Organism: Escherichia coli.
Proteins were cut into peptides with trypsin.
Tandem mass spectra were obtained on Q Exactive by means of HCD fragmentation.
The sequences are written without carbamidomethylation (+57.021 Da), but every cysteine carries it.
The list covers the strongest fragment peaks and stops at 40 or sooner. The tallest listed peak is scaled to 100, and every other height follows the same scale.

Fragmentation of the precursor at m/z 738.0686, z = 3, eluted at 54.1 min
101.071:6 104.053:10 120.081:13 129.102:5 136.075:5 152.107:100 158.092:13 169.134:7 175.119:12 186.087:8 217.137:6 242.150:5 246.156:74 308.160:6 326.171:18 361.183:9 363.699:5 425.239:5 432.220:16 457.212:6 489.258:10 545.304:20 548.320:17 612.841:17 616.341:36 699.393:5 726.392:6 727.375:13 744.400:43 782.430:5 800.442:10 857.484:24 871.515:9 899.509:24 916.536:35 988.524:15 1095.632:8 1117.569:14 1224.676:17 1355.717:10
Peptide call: NAFRPLTVK(+68.03)EMIQALADAR 0.99
Calculated mass: 2211.1834 Da
Precursor error: +0.3 ppm
Bonds covered: 15 of 18
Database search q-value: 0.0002
Protein match: 1,4-dihydroxy-2-naphthoyl-CoA synthase (menB, P0ABU0)
Measured neutral mass: 2211.184 Da
Order not fixed by the main ion series: N1-A2, F3-R4, P5-L6
Marked peaks: immonium Q at 101.071 | immonium M at 104.053 | immonium F at 120.081 | a2 at 158.092 | y1 at 175.119 | b2 at 186.087 | IQ internal at 242.150 | y2 at 246.156 | K(+68.03)E-H2O internal at 308.160 | K(+68.03)E internal at 326.171 | y3 at 361.183 | y7-H2O++ at 363.699 | VK(+68.03)E internal at 425.239 | y4 at 432.220 | K(+68.03)EM internal at 457.212 | b4 at 489.258 | y5 at 545.304 | b9++ at 548.320 | b10++ at 612.841 | y6 at 616.341 | b6 at 699.393 | y7-H2O at 726.392 | y7-NH3 at 727.375 | y7 at 744.400 | b7-H2O at 782.430 | b7 at 800.442 | y8 at 857.484 | a8 at 871.515 | b8 at 899.509 | y9 at 988.524 | b9 at 1095.632 | y10 at 1117.569 | b10 at 1224.676 | b11 at 1355.717